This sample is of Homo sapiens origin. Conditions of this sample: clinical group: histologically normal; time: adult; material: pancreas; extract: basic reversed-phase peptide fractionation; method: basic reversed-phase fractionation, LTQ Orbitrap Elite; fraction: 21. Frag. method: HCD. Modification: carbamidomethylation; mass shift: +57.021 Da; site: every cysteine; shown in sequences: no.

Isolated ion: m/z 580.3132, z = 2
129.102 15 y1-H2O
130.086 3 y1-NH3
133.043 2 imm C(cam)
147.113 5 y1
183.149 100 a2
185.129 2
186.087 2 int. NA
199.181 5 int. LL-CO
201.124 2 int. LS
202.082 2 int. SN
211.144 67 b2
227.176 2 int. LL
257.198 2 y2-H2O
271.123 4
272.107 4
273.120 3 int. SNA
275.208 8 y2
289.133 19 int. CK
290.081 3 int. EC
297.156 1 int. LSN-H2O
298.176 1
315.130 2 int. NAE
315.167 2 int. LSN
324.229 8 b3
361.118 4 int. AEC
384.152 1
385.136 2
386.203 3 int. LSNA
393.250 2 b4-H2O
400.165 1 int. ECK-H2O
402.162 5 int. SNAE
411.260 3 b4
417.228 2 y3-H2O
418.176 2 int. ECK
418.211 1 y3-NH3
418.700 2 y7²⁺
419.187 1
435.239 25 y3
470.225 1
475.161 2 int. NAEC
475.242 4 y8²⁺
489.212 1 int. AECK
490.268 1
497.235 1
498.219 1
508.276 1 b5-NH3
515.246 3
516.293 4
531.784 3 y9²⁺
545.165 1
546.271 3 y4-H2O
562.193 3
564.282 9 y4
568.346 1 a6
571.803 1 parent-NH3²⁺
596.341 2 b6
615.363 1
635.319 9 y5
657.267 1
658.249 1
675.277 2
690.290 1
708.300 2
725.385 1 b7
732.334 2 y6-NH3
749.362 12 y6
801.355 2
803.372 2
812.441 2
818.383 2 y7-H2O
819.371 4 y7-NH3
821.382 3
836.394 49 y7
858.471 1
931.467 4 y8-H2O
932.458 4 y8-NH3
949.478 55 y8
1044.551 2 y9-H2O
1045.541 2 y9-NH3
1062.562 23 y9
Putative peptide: PLLSNAECKK - confident
Modifications: only the fixed ones
Precursor mass error: +4.4 ppm
Intensity explained: 91%
Measured neutral mass: 1158.612 Da
Order taken from the database: none